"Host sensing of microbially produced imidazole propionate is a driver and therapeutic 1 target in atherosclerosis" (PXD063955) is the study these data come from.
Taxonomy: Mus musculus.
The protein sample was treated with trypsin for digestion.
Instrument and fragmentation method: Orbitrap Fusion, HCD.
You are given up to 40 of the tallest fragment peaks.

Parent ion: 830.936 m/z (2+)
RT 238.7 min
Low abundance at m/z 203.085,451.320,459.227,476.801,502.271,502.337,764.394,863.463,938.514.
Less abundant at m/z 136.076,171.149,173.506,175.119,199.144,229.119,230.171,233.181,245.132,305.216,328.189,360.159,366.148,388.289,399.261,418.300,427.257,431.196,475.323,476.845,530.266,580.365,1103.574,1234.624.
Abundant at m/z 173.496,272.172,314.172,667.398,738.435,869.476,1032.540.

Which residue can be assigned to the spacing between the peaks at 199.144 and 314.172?
For a gap of 115.028, the match is aspartate (D), with residue mass 115.027.

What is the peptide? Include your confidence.
VVDLMAYMASK(tmtpro)E, 0.99

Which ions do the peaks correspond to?
136.076: imm(Y), 171.149: a(2), 199.144: b(2), 203.085: internal MA, 229.119: internal DL, 245.132: internal LM, 305.216: intact tag, 314.172: b(3), 328.189: internal VDL, 360.159: internal DLM, 366.148: internal MAY, 399.261: a(4), 427.257: b(4), 431.196: internal DLMA, 459.227: internal VDLM, 580.365: y(2), 667.398: y(3), 738.435: y(4), 869.476: y(5), 1032.540: y(6), 1103.574: y(7), 1234.624: y(8)

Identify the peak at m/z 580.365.
The identity of the m/z 580.365 peak is y(2): the last 2 residues (KE), charge 1+.

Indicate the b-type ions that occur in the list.
b2, b3 and b4.

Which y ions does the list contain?
y2, y3, y4, y5, y6, y7 and y8.

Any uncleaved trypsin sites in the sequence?
1, namely after K11.